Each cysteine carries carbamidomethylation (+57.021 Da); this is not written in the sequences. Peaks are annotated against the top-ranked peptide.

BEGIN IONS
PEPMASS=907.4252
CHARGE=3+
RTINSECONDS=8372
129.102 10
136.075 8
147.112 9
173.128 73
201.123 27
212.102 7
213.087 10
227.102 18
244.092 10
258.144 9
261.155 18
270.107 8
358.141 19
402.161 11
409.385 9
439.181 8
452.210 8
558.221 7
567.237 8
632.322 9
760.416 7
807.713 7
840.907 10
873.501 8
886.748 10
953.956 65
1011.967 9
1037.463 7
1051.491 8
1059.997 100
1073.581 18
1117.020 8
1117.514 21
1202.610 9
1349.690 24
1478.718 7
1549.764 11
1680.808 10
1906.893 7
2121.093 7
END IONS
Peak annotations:
- y18++, 1059.997
- a2, 173.128
- y16++, 953.956
- b2, 201.123
- y11, 1349.690
- internal PEM, 358.141
- internal PE, 227.102
- y2, 261.155
- y9, 1073.581
- y13, 1549.764
- internal GTEN, 402.161
- y14, 1680.808
- y14++, 840.907
- internal EN, 244.092
- y1-H2O, 129.102
- internal PD, 213.087
- y5, 632.322
- y1, 147.112
- b3, 258.144
- y7, 873.501
- y18-NH3++, 1051.491
- internal PDPE, 439.181
- y19++, 1117.020
- y16, 1906.893
- internal NP, 212.102
- y6, 760.416
- internal PEMAE, 558.221
Rank 1: SIGTENPDPEMAEFEAELKEELNK (firm, 99%)
Precursor error: +0.1 ppm | Explained intensity: 81% | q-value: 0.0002 | Protein match: Fumarate hydratase, alpha subunit (NAMH_1233, B9L5I8) | Measured neutral mass: 2719.254 Da | Residues the ladder does not order: S1-I2, T4-E5, P7-D8, P9-E10, A12-E13, F14-E15, A16-E17, E20-L22

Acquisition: The sample was obtained from Nautilia sp. PV-1. Experimental condition: strain: PV-1; material: cells; genome: NZ_CP026530. Proteolytic enzyme: trypsin. Analysis was carried out on Q Exactive HF.